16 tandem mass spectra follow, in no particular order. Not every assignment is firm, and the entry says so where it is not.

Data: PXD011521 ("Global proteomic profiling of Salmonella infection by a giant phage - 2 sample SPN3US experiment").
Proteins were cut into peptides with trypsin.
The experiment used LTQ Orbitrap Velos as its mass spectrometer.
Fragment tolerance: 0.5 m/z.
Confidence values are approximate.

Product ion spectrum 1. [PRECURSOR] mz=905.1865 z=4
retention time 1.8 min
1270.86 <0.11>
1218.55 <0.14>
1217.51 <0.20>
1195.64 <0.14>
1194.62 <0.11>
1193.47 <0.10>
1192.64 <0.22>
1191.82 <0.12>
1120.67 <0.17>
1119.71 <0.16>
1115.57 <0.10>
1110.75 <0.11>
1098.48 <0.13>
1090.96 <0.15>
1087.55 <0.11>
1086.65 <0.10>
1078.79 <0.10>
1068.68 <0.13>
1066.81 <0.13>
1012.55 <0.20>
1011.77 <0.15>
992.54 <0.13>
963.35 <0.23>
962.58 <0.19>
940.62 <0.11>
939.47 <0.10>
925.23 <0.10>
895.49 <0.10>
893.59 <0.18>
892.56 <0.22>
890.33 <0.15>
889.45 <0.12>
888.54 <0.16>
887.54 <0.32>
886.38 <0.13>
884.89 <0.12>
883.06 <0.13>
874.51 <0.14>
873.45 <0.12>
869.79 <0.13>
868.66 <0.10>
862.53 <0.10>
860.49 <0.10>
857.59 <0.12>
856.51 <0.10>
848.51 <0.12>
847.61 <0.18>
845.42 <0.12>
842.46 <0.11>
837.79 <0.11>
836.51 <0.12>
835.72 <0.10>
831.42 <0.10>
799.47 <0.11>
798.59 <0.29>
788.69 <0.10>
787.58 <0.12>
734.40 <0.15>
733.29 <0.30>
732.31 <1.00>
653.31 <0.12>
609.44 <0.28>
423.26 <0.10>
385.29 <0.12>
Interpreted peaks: b4 385.29, y11(2+) 609.44, y7 or b7 732.31, y14(2+) or b14(2+) 798.59, y8 845.42, y17(2+) or b17(2+) 962.58, y9 992.54, y19(2+) 1068.68, b20(2+) 1119.71, y10 1120.67, y11 1217.51, y11+i 1218.55
ID: TALVPYSAEQMYQLVNDVQSYPQFLPGC(cam)VGSR
Assignment confidence: fairly high
Matched intensity: 29%

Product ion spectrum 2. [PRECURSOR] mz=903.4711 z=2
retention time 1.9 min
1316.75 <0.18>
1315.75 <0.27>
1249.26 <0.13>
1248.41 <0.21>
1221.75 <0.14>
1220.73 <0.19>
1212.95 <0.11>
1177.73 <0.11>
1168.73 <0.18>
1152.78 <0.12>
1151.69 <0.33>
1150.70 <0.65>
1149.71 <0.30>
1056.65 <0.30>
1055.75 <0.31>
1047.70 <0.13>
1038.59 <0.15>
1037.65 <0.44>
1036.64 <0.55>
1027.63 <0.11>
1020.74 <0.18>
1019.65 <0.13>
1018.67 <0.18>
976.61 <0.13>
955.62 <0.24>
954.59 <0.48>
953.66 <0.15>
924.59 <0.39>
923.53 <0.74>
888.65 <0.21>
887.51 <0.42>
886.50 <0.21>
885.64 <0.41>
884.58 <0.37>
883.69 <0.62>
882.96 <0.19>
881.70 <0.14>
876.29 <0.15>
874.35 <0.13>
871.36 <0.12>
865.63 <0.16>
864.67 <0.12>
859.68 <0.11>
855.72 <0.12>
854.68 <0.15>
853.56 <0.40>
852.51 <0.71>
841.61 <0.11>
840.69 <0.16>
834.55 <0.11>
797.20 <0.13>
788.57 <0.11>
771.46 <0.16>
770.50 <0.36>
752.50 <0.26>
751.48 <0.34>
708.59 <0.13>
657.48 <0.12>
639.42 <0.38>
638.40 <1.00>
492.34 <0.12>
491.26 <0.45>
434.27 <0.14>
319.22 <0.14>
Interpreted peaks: y3 319.22, y4 434.27, y5 491.26, y5+i 492.34, y6 638.40, y6+i 639.42, b8 657.48, y7 751.48, b9 770.50, b9+i 771.46, y8 852.51, y8+i 853.56, b10-H2O 865.63, b10 883.69, b10+i 884.58, y9 923.53, y9+i 924.59, b11 954.59, b11+i 955.62, a12 1027.63, y10 1036.64, y10+i 1037.65, b12 1055.75, y11 1149.71, b13-H2O 1150.70, b13-H2O+i 1151.69, b13 1168.73, y12 1220.73, y12+i 1221.75, b14 1315.75, b14+i 1316.75
ID: AGVTDAAALLATLFGDSGR
Assignment confidence: high
Matched intensity: 67%

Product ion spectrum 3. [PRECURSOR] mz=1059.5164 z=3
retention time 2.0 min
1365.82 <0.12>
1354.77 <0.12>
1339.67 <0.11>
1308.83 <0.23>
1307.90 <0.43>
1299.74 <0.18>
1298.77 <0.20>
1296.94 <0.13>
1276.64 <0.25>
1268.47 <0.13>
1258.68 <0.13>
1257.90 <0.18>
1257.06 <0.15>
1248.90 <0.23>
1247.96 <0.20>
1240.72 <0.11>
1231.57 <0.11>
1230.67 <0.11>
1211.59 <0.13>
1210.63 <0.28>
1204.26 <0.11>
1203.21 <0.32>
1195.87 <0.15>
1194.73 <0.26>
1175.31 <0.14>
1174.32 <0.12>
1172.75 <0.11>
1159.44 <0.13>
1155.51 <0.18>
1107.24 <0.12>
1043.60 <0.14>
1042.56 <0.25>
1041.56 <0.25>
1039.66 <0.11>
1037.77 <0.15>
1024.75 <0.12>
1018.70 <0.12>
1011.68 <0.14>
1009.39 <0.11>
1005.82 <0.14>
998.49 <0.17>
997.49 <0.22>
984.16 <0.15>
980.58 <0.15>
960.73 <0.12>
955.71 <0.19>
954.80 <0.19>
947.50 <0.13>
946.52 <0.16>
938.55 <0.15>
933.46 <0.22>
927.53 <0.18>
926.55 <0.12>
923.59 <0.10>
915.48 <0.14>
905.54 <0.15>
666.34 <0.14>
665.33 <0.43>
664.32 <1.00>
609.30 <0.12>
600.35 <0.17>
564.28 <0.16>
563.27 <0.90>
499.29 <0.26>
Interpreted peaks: y5 563.27, y5+i 564.28, y6 664.32, y6+i 665.33, b8 926.55, y18(2+) 984.16, b9 997.49, b9+i 998.49, b12 1210.63, b12+i 1211.59, b24(2+) 1257.06, b25(2+) 1307.90, b13 1339.67
ID: NLEITQNLAGGVENTLASVLDC(cam)TVTPM(ox)GSR
Assignment confidence: low

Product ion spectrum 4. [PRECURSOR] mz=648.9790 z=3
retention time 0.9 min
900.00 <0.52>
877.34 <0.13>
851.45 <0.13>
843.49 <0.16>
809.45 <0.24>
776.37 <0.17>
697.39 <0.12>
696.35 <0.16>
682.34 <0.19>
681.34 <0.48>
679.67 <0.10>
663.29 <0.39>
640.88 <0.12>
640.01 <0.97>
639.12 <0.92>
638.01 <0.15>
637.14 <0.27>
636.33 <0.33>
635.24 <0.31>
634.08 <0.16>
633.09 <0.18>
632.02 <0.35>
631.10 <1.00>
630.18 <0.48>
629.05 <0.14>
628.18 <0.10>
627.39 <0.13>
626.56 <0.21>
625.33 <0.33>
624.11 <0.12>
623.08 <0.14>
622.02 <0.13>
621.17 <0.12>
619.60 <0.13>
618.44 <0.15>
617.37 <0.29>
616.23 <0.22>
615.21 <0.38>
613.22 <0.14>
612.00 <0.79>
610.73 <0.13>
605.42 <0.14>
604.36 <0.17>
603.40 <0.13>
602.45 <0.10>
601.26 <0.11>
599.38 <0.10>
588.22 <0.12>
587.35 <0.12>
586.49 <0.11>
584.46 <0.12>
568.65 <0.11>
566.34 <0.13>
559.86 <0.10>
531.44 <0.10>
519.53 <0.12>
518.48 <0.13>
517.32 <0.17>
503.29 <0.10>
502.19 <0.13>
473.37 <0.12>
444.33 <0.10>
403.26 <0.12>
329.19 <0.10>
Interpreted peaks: y11(2+) 568.65, b6 or y12(2+) 625.33, b7 696.35, b8 809.45, b17(2+) 843.49, y8 877.34, b18(2+) 900.00
ID: SPQNVVAIGDSGNDAEMLK
Assignment confidence: low

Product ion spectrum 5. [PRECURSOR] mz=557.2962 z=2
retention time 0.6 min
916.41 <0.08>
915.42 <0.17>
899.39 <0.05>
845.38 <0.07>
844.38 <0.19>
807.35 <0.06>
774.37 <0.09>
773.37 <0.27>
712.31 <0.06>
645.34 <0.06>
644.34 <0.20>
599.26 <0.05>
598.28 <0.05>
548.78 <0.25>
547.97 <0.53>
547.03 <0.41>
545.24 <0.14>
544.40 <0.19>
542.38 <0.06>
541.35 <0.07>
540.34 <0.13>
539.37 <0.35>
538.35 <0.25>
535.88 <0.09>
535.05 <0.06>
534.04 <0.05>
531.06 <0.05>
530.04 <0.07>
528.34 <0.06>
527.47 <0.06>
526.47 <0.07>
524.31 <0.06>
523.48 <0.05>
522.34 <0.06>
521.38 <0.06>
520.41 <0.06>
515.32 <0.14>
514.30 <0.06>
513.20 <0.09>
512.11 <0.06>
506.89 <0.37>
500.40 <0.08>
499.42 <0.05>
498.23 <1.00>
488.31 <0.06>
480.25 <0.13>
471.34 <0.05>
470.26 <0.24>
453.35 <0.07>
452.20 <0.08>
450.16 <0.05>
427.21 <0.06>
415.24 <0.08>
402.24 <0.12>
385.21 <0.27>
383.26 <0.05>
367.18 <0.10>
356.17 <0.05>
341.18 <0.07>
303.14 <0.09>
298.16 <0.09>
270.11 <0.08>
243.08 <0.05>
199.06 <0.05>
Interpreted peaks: b2 199.06, b3 270.11, y2 303.14, b4 341.18, y3-NH3 385.21, y3 402.24, b5-H2O 452.20, b5 470.26, b5+i 471.34, y4-NH3 or y9-H2O(2+) 498.23, y9(2+) 506.89, y4 515.32, prec-H2O(2+) 547.97, b6 599.26, y5 644.34, y5+i 645.34, b7 712.31, y6 773.37, y6+i 774.37, y7 844.38, y7+i 845.38, y8 915.42, y8+i 916.41
ID: TPAAEEIVQR
Assignment confidence: high
Matched intensity: 52%

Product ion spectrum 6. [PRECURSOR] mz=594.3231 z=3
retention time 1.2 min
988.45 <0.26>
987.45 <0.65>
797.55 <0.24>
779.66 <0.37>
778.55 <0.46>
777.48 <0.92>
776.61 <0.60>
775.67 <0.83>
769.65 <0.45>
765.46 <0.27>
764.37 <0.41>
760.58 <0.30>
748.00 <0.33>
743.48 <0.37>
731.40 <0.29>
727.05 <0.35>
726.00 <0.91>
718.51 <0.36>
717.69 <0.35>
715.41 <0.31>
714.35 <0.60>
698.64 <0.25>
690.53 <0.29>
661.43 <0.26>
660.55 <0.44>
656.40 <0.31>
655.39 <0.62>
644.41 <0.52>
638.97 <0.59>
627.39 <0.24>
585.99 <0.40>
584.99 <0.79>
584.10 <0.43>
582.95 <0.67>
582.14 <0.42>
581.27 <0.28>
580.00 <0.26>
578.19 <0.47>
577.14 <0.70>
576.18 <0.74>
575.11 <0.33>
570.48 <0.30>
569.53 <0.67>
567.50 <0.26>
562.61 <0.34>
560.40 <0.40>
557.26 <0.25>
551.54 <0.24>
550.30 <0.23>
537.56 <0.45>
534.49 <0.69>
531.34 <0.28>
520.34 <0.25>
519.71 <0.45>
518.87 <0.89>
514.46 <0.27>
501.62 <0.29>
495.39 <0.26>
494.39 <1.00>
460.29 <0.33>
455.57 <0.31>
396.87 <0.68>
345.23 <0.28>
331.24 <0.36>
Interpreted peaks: y3 331.24, y5 531.34, y10(2+) 534.49, b11(2+) 569.53, y6-NH3 627.39, y6 644.41, b13(2+) 690.53, b7 714.35, b7+i 715.41, b14(2+) 726.00, y14-H2O(2+) 731.40, y7 743.48, b15(2+) 769.65
ID: TSLDSPLPVQVLEASPK
Assignment confidence: low
Other possibilities: TSLDSPLPVQVIEASPK (low)

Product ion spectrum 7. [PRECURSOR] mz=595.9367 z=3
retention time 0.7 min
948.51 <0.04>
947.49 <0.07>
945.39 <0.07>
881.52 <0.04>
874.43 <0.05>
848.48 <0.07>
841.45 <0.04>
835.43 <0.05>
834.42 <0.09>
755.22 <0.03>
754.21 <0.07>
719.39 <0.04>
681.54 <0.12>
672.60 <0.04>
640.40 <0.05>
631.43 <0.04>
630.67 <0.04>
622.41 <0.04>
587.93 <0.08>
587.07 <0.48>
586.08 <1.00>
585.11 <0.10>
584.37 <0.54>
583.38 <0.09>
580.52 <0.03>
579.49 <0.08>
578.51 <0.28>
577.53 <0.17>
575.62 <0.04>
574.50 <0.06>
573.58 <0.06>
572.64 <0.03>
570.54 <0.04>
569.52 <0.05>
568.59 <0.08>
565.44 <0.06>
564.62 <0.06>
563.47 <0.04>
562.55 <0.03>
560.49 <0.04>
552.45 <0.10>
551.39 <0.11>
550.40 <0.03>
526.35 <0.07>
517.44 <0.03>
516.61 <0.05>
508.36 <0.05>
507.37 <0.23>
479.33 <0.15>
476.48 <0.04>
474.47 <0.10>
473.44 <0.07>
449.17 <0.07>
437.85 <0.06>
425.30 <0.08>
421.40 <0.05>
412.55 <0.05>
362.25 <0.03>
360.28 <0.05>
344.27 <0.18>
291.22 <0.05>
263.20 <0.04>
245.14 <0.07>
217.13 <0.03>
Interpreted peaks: y3 425.30, y4 526.35, y5 640.40, b13(2+) 681.54, y7 841.45, b8 874.43, b9 945.39
ID: LPTDFNEGASNNTYSR
Assignment confidence: fairly high
Matched intensity: 8%

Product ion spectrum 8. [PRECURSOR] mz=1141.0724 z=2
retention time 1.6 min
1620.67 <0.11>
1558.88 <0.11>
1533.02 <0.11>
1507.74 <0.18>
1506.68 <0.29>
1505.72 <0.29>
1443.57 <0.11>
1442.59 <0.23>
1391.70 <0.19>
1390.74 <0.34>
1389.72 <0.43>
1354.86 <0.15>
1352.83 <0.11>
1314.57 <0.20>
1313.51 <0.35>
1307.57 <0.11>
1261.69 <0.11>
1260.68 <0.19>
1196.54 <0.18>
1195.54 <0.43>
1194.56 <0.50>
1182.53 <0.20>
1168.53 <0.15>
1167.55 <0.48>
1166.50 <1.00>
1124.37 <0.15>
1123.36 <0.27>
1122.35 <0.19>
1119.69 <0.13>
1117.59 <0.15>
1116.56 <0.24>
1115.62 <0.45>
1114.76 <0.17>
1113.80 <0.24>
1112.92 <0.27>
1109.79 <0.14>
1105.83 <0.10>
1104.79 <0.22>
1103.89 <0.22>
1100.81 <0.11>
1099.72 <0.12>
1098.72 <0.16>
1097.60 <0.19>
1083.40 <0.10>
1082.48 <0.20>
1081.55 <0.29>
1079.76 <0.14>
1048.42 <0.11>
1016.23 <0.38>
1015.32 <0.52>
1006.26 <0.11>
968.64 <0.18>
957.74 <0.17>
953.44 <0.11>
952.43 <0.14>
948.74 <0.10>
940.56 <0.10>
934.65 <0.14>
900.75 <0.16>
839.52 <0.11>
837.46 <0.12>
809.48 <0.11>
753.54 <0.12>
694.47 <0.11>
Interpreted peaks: y6 694.47, y7 809.48, b8 839.52, y8 or a9 940.56, b9 968.64, b10-H2O 1097.60, b10-H2O+i 1098.72, b10 1115.62, b10+i 1116.56, y10 1166.50, y10+i 1167.55, b11-H2O 1194.56, b11-H2O+i 1195.54, y11 1313.51, y11+i 1314.57, y12 1442.59, y12+i 1443.57
ID: IALVLTDLEM(ox)PEMDGFTLTR
Assignment confidence: medium
Other possibilities: IALVLTDLEMPEM(ox)DGFTLTR (very low)

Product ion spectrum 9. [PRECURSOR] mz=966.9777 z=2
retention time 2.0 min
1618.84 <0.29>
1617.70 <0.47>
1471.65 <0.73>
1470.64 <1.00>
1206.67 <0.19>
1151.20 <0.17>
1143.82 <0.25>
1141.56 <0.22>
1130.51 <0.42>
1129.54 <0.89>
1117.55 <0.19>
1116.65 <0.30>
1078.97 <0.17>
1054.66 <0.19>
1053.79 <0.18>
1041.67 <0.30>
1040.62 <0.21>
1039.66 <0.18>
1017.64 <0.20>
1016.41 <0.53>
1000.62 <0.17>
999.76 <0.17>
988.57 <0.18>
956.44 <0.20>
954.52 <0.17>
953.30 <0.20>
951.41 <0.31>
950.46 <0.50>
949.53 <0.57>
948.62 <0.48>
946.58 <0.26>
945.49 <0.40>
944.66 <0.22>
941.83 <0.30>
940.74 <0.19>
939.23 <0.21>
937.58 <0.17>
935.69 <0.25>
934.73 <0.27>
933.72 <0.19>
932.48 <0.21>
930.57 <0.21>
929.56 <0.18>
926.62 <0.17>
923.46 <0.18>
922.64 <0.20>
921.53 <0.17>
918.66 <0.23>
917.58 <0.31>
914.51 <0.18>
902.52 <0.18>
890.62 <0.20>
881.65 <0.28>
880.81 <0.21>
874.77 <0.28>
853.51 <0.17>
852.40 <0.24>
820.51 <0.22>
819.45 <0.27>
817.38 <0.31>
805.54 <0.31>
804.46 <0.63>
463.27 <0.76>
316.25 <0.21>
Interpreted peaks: y3 316.25, y4 463.27, y7 804.46, y7+i 805.54, b7 817.38, y8 917.58, y8+i 918.66, b8 945.49, b8+i 946.58, y9 988.57, b9 1016.41, y10 1116.65, y10+i 1117.55, b10 1129.54, b10+i 1130.51, b13 1470.64, b13+i 1471.65, b14 1617.70, b14+i 1618.84
ID: ADWEDSLQALDLIFPTV
Assignment confidence: fairly high
Matched intensity: 45%

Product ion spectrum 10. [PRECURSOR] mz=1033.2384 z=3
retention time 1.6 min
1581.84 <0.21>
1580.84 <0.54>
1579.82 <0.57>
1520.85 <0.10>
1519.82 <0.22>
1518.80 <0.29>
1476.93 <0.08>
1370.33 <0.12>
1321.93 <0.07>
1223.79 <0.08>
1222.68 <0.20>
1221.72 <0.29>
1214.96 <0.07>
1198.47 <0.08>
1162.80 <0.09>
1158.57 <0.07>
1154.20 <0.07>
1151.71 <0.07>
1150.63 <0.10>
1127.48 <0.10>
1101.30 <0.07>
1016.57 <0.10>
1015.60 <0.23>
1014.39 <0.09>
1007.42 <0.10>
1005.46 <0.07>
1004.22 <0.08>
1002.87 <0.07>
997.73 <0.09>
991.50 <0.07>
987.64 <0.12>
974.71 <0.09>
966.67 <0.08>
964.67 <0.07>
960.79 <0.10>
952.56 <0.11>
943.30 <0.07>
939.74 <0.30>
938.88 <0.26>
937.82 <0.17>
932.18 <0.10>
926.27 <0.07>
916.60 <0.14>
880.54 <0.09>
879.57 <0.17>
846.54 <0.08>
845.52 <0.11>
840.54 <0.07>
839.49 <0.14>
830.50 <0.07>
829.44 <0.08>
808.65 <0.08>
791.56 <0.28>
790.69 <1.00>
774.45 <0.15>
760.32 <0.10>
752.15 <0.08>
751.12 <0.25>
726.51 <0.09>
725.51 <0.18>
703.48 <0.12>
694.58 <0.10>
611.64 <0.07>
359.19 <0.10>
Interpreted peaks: b12(2+) 611.64, y7 703.48, y8 774.45, y17(2+) 790.69, b16(2+) 808.65, y9 845.52, y10 916.60, y30(3+) 952.56, b9 964.67, y21(2+) 974.71, y11 987.64, b20-H2O(2+) 997.73, b23(2+) 1127.48, b11 1150.63, b11+i 1151.71, b24(2+) 1162.80, b25(2+) 1198.47, b12 1221.72, b12+i 1222.68, b15 1518.80, b15+i 1519.82, y17 1579.82, y17+i 1580.84
ID: ENVPVKPTVSVAPSIPPVEAVAAAASLDAGIK
Assignment confidence: fairly high
Matched intensity: 49%

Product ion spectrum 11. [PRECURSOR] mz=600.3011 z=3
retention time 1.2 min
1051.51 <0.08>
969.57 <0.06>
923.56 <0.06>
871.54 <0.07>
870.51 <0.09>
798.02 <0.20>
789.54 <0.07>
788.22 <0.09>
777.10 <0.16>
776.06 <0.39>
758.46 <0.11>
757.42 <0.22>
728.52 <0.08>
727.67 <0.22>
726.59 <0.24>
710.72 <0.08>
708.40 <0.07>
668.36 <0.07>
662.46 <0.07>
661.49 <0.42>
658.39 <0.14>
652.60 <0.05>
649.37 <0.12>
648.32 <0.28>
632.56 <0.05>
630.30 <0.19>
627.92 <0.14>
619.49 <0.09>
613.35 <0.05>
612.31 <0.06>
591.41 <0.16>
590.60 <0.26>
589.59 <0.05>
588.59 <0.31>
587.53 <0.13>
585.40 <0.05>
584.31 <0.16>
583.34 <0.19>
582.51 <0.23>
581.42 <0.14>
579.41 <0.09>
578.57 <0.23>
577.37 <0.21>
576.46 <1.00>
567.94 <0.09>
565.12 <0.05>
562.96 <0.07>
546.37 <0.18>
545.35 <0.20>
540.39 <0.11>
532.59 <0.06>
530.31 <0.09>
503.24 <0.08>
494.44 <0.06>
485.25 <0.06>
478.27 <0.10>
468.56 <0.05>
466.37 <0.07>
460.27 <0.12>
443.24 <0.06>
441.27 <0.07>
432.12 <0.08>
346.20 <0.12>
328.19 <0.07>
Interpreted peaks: y4 or b9(2+) 432.12, b5 478.27, y5 545.35, y10(2+) 576.46, b12(2+) 627.92, b7-H2O 630.30, b7 648.32, b7+i 649.37, y12(2+) 661.49, y6 708.40, y15(2+) 798.02
ID: GFSSVGLSQNNYLDGLK
Assignment confidence: high
Matched intensity: 31%

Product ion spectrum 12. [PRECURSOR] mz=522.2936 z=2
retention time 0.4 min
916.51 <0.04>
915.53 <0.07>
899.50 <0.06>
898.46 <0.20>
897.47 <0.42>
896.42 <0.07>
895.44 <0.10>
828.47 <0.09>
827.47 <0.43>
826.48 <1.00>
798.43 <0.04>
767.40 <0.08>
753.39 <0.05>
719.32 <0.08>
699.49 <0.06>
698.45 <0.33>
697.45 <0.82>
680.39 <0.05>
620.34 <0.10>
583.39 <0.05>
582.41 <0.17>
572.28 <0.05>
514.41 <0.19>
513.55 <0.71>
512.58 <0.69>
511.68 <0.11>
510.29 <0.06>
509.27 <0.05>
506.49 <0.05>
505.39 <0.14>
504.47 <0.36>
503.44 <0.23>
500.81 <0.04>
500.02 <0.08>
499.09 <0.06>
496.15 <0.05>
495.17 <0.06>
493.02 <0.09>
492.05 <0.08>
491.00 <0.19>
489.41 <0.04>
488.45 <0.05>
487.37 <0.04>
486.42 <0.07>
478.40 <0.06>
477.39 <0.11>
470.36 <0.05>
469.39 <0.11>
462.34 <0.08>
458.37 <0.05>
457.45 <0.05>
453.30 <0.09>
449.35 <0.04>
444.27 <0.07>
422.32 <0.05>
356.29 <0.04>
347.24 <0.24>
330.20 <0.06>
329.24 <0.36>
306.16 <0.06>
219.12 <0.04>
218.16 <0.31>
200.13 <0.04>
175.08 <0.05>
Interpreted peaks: y2 218.16, y3-H2O 329.24, y3 347.24, b3 356.29, y4 462.34, b4 469.39, b4+i 470.36, prec-H2O(2+) 513.55, b5 582.41, b5+i 583.39, b6-NH3 680.39, b6 697.45, b6+i 698.45, b7 826.48, b7+i 827.47, b8 897.47, b8+i 898.46
ID: RAQILDEAK
Assignment confidence: high
Matched intensity: 55%

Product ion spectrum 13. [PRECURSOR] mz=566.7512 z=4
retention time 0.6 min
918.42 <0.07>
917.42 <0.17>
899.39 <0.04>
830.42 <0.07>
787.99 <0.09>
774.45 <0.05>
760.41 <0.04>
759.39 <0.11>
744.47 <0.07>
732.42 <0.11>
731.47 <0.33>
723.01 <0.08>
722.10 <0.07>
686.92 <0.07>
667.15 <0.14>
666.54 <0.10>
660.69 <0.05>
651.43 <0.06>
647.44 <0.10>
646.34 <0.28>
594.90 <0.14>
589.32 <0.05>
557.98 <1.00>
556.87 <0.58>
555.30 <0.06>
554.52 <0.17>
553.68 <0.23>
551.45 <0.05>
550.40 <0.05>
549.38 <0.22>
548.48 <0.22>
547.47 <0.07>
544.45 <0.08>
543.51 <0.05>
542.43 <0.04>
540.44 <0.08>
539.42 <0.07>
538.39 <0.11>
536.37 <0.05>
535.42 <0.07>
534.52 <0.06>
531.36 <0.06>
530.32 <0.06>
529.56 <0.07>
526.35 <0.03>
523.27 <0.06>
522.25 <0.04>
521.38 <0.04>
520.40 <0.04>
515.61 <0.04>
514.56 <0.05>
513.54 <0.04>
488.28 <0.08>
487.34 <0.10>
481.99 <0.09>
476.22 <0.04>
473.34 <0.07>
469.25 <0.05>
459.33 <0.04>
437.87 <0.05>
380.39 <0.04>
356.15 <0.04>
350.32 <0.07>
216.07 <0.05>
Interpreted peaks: y9(2+) 538.39, y10(2+) 594.90, y11(2+) 651.43, y12(2+) 686.92, y13(2+) 744.47, b7-H2O 759.39, b7-H2O+i 760.41, y14(2+) 787.99, b16(2+) 917.42
ID: EHGTQHSDAILTC(cam)DMHNAAR
Assignment confidence: high
Matched intensity: 13%

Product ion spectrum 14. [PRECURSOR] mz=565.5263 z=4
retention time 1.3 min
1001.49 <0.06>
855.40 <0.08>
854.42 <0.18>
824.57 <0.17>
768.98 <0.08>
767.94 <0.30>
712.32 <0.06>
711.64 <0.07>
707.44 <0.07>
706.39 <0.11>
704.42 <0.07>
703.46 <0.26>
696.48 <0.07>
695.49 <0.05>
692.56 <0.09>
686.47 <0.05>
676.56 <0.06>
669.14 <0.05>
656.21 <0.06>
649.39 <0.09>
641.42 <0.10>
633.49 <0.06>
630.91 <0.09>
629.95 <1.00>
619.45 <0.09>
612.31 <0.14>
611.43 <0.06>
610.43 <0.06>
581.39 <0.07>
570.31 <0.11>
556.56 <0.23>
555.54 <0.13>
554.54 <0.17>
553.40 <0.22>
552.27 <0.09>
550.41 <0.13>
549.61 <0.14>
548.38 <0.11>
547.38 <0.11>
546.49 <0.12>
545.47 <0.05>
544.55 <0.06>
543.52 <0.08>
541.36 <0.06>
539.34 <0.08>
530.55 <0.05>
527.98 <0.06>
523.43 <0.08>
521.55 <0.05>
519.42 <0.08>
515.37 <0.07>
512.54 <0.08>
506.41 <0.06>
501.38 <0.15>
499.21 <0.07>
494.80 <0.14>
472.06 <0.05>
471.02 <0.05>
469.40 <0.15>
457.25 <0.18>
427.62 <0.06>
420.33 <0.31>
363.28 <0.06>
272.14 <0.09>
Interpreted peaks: y2-H2O 272.14, y11(3+) 420.33, y12(3+) 469.40, b5 499.21, y10(2+) 581.39, b6 612.31, y11(2+) 629.95, b12-H2O(2+) or y17(3+) 649.39, y18(3+) 692.56, y12(2+) 703.46, y13(2+) 767.94, y14(2+) 824.57, b8 854.42, b9 1001.49
ID: ALENALLEFPGC(cam)AM(ox)VISHDR
Assignment confidence: high
Matched intensity: 40%

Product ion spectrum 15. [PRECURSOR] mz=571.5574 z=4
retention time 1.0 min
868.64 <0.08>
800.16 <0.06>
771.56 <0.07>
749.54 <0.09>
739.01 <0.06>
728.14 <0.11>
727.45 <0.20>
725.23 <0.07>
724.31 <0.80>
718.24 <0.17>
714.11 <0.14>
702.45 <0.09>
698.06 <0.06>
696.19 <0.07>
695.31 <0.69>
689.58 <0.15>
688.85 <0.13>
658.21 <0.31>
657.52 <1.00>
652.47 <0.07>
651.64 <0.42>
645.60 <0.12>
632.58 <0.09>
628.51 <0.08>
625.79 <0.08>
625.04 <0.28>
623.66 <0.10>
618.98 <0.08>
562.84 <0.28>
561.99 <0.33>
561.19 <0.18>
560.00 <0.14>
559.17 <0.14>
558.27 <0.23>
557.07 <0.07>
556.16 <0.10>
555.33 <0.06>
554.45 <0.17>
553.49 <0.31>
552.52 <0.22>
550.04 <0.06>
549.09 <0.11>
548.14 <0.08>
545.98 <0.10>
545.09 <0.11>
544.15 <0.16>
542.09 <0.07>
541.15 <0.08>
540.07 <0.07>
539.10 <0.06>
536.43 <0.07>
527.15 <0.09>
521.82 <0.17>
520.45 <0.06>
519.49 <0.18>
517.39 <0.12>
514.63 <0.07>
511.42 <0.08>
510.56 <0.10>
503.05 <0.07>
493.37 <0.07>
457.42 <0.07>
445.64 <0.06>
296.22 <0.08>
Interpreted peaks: b3-H2O 296.22, y4 457.42, y10(2+) 519.49, y5 558.27, y12(2+) 632.58, y18(3+) 657.52, y19(3+) 695.31, y7 702.45, y13(2+) 714.11, y20(3+) 724.31, y14(2+) 749.54, y15(2+) 800.16, y16(2+) 868.64
ID: LSLPHHTAYIIFTSGSTGRPK
Assignment confidence: high
Matched intensity: 36%

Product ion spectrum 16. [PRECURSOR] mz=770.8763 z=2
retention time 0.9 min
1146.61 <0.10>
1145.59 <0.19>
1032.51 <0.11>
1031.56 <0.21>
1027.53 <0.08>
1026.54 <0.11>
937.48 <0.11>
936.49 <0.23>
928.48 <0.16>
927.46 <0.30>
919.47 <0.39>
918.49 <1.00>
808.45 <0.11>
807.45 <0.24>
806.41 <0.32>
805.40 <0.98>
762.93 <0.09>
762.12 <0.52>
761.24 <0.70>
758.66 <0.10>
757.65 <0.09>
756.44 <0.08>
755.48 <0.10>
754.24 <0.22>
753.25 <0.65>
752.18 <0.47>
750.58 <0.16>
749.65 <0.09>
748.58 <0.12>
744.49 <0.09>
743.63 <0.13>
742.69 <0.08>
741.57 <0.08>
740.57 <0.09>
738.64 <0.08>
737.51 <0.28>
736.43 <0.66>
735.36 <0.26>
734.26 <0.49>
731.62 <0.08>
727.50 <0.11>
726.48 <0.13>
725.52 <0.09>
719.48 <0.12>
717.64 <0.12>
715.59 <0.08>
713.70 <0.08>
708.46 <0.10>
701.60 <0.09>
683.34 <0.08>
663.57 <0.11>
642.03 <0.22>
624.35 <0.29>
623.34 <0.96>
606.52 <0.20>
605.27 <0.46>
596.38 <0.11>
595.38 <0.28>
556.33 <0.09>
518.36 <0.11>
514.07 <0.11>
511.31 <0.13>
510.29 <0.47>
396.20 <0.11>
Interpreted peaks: b3 396.20, b4 510.29, b4+i 511.31, y4 518.36, a5 595.38, y5 or b5-H2O 605.27, b5 623.34, b5+i 624.35, y11(2+) 642.03, y12(2+) 715.59, y6 734.26, y6+i 735.36, b6 736.43, b6+i 737.51, y7 805.40, y7+i 806.41, y8 918.49, y8+i 919.47, b8 936.49, b8+i 937.48, y9 1031.56, y9+i 1032.51, y10 1145.59, y10+i 1146.61
ID: (pyro)-QFHNIIAESTQNR
Assignment confidence: high
Matched intensity: 56%